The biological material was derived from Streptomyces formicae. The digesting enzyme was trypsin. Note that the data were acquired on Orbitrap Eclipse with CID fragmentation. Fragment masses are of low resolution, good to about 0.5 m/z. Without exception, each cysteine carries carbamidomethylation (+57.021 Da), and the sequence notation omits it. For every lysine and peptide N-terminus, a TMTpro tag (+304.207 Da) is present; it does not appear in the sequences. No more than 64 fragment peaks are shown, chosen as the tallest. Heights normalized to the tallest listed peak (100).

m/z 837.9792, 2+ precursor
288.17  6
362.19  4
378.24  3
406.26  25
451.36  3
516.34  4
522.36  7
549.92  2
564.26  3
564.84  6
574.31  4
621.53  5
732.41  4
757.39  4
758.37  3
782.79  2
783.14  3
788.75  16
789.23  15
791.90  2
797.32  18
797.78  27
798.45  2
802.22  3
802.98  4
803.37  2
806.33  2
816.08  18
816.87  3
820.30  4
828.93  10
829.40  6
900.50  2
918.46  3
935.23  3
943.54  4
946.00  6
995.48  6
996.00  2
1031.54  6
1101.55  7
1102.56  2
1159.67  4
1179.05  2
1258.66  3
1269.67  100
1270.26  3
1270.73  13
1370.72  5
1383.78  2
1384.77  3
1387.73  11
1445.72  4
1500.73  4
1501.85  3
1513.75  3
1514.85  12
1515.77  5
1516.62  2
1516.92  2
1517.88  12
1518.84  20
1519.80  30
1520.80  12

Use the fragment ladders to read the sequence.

The precursor is at m/z 837.9792, its charge is 2+, and its neutral mass is 1673.944 Da.

y series read C-terminus first; origin at water plus a proton (19.018):
y2 288.17: +269.15 = possibly L/I + R
y4 516.34: +228.17 = possibly D + L/I, or E + V, or M + P, or N + N
y6 757.39: +241.05 = possibly L/I + Q
y7 943.54: +186.15 = W
y9 1101.55: +158.01 = possibly A + S, or G + T
y11 1269.67: +168.12 = possibly A + P
How far from the last y ion to MH+? 405.28 = T with the terminal +304.21

Series: b; read from: N-terminus; start: a proton (1.007):
b1 406.26: +405.25 = T with the terminal +304.21
b3 574.31: +168.05 = possibly A + P
b5 732.41: +158.10 = possibly A + S, or G + T
b6 918.46: +186.05 = W
b7 1031.54: +113.08 = L/I
b8 1159.67: +128.13 = Q
b9 1258.66: +98.99 = V
b10 1387.73: +129.07 = E
b11 1500.73: +113.00 = L/I
From the final b ion to the whole peptide (MH+ minus water): 156.21 = R

The steps fix T<168.05><158.10>WLQVELR, where a mass stands for residues that they leave open. Any L could be I.

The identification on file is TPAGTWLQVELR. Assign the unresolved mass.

PA weighs 168.090, for the gap of 168.05.
GT weighs 158.069, for the gap of 158.10.
Peptide mass: 1673.943 Da (calculated).

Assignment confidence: 99%
What each peak is: 1269.67 y(11); 406.26 b(1); 1387.73 b(10); 828.93 parent-H2O++; 1101.55 y(9); 1031.54 b(7); 288.17 y(2); 1370.72 b(10)-NH3; 574.31 b(3); 1159.67 b(8); 943.54 y(7); 757.39 y(6); 1500.73 b(11); 516.34 y(4); 732.41 b(5); 378.24 a(1); 1258.66 b(9); 918.46 b(6); 1501.85 b(11) isotope; 1102.56 y(9) isotope; 900.50 b(6)-H2O